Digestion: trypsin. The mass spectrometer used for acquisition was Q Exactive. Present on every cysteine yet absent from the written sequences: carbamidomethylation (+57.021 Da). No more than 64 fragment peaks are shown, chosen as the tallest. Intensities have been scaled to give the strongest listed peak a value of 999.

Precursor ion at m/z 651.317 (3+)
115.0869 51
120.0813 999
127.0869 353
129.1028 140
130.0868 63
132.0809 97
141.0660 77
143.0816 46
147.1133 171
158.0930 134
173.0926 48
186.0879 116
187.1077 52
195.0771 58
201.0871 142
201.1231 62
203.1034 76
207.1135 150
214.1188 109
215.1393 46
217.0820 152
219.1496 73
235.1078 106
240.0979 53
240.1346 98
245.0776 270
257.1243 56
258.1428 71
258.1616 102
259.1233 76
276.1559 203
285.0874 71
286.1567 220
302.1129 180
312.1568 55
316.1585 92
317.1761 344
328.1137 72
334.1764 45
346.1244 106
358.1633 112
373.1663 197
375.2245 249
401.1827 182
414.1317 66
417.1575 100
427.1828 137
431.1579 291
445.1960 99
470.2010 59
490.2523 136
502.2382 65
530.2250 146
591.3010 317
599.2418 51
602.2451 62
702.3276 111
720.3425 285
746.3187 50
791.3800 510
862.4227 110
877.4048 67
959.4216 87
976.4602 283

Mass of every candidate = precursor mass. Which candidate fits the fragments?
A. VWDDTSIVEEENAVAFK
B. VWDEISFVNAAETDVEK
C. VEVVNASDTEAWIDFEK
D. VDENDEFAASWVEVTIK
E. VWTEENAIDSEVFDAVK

B, VWDEISFVNAAETDVEK.

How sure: 99%
Annotated peaks: 120.0813 (imm(F)); 791.3800 (y7); 591.3010 (y5); 431.1579 (WDE internal); 720.3425 (y6); 245.0776 (DE internal); 375.2245 (y3); 286.1567 (b2); 276.1559 (y2); 401.1827 (b3); 302.1129 (WD internal); 147.1133 (y1); 217.0820 (TD internal); 207.1135 (SF-CO internal); 530.2250 (b4); 201.0871 (AE internal); 129.1028 (y1-H2O); 490.2523 (y4); 158.0930 (NA-CO internal); 186.0879 (NA internal); 358.1633 (DEI internal); 702.3276 (y6-H2O); 862.4227 (y8); 214.1188 (VN internal); 235.1078 (SF internal); 346.1244 (ETD internal); 258.1616 (a2); 445.1960 (DEIS internal); 328.1137 (ETD-H2O internal); 258.1428 (y2-H2O); 877.4048 (b7); 130.0868 (y1-NH3); 201.1231 (IS internal); 257.1243 (NAA internal); 115.0869 (AA-CO internal); 173.0926 (AE-CO internal); 143.0816 (AA internal); 334.1764 (SFV internal)